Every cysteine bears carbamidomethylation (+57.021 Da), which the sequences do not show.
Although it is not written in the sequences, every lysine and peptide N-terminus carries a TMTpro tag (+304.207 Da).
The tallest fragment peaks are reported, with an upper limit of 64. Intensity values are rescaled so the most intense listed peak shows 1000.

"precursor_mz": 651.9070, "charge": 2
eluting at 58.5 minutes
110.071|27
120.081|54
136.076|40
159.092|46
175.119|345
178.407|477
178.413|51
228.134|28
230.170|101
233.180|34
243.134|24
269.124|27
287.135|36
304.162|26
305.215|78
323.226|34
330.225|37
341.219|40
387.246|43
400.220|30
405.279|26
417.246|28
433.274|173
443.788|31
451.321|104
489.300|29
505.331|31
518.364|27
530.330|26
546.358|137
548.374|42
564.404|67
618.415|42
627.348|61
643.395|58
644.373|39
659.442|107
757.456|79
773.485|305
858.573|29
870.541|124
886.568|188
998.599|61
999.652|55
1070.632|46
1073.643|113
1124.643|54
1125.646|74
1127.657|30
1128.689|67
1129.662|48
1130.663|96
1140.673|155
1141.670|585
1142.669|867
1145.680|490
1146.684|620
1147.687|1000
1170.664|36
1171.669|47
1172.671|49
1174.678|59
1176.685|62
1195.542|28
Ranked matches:
  QILNIIER (0.99)
Elemental formula: C52[13C]7H104N14[15N]2O16 | Calculated monoisotopic mass: 1301.7992 Da | Explained intensity: 26% | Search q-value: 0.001 | Order not shown by the fragments: none
Fragment matches:
110.071|27 (none)
120.081|54 (none)
136.076|40 (none)
159.092|46 (none)
175.119|345 (y1)
178.407|477 (none)
178.413|51 (none)
228.134|28 (none)
230.170|101 (none)
233.180|34 (none)
243.134|24 (none)
269.124|27 (none)
287.135|36 (y2-17)
304.162|26 (y2)
305.215|78 (whole tag)
323.226|34 (none)
330.225|37 (none)
341.219|40 (ILN internal)
387.246|43 (none)
400.220|30 (y3-17)
405.279|26 (a1)
417.246|28 (y3)
433.274|173 (b1)
443.788|31 (none)
451.321|104 (none)
489.300|29 (none)
505.331|31 (none)
518.364|27 (a2)
530.330|26 (y4)
546.358|137 (b2)
548.374|42 (none)
564.404|67 (none)
618.415|42 (none)
627.348|61 (y5-17)
643.395|58 (parent-17^2)
644.373|39 (y5)
659.442|107 (b3)
757.456|79 (y6)
773.485|305 (b4)
858.573|29 (a5)
870.541|124 (y7)
886.568|188 (b5)
998.599|61 (none)
999.652|55 (b6)
1070.632|46 (none)
1073.643|113 (none)
1124.643|54 (none)
1125.646|74 (none)
1127.657|30 (none)
1128.689|67 (b7)
1129.662|48 (none)
1130.663|96 (none)
1140.673|155 (none)
1141.670|585 (none)
1142.669|867 (none)
1145.680|490 (none)
1146.684|620 (none)
1147.687|1000 (none)
1170.664|36 (none)
1171.669|47 (none)
1172.671|49 (none)
1174.678|59 (none)
1176.685|62 (none)
1195.542|28 (none)

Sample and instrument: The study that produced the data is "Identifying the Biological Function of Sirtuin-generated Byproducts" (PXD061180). Species sampled: Homo sapiens. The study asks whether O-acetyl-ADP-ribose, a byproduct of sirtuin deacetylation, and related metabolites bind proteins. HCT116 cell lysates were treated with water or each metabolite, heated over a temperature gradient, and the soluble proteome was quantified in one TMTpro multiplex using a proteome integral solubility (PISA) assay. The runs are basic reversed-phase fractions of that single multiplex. Sample conditions: strain: HCT116; material: cell lysate; extract: soluble fraction after 48-58 °C heat gradient; multiplexed treatments: water control, O-acetyl-ADP-ribose, ADP-ribose, nicotinamide, NAD, AMP (1 mM each). The protease used was trypsin. Acquisition: HCD on Orbitrap Fusion Lumos.